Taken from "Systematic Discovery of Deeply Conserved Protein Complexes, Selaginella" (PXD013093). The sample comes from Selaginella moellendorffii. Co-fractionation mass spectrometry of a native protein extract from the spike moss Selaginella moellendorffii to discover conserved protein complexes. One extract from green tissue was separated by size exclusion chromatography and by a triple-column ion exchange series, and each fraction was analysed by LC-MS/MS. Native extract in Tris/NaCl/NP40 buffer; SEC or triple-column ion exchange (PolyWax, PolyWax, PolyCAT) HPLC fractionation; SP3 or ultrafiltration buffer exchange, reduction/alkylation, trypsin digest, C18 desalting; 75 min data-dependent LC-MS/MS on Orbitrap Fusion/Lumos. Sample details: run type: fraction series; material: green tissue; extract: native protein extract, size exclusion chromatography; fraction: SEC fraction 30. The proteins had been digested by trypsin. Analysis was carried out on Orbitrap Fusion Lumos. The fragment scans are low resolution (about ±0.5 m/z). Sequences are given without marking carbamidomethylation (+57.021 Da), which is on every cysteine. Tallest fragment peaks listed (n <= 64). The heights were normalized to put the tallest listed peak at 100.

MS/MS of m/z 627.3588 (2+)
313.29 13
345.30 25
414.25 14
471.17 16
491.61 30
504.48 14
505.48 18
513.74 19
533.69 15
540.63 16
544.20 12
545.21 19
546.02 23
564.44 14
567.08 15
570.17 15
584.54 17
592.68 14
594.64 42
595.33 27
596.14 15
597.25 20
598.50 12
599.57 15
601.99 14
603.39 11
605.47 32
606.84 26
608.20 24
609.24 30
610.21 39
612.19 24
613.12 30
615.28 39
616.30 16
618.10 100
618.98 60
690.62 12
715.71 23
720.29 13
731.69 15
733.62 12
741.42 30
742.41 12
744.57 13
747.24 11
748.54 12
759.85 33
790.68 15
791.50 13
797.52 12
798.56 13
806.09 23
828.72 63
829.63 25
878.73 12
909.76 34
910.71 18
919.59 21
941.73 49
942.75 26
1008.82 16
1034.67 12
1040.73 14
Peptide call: VNVISPDAIPTK (good)
Modified residues: none; Molecular formula: C56H96N14O18; Matched intensity: 28%; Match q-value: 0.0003; Neutral mass: 1252.703 Da; Order taken from the database: V1-N2, P6-I9, P10-K12
Fragment matches:
b3 313.29
y3 345.30
precursor-18^2 618.10
y7 741.42
y7 iso1 742.41
y8 828.72
y8 iso1 829.63
b9 909.76
b9 iso1 910.71
y9 941.73
y9 iso1 942.75
y10 1040.73